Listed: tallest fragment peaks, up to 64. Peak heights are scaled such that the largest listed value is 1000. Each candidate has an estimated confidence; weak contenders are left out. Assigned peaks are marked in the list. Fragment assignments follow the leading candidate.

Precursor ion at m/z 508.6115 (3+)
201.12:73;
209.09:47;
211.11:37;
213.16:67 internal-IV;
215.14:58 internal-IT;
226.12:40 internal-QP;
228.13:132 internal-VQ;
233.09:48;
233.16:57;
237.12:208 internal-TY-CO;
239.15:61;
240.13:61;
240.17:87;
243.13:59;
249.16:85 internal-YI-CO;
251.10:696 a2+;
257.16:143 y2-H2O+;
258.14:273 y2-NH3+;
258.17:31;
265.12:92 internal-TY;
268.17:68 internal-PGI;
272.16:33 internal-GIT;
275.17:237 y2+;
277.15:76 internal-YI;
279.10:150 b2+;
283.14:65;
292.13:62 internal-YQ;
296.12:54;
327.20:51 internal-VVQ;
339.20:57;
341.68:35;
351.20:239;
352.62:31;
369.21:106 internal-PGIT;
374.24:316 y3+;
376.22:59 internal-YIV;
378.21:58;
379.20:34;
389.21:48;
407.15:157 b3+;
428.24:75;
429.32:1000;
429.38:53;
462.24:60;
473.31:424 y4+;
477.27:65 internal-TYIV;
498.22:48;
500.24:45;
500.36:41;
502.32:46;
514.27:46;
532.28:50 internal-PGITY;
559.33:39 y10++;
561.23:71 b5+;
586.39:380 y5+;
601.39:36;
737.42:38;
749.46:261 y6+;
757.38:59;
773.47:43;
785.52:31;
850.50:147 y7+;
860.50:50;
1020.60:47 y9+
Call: DYQPGITYIVVQK
Est. probability: 99%
Modified residues: none | Molecular formula: C71H110N16O21 | Calculated monoisotopic mass: 1522.8031 Da | Precursor error: +6.2 ppm | Intensity explained: 62% | Cleavages seen: 10 of 12 | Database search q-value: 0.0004 | Stretches of unproven order: D1-Y2, Q12-K13

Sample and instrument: The biological material was derived from Homo sapiens. Experimental condition: strain: HEK293T; material: cells; genotype: wild type. Proteins were proteolysed with trypsin. The mass spectrometer used was Q Exactive, with HCD as the fragmentation method.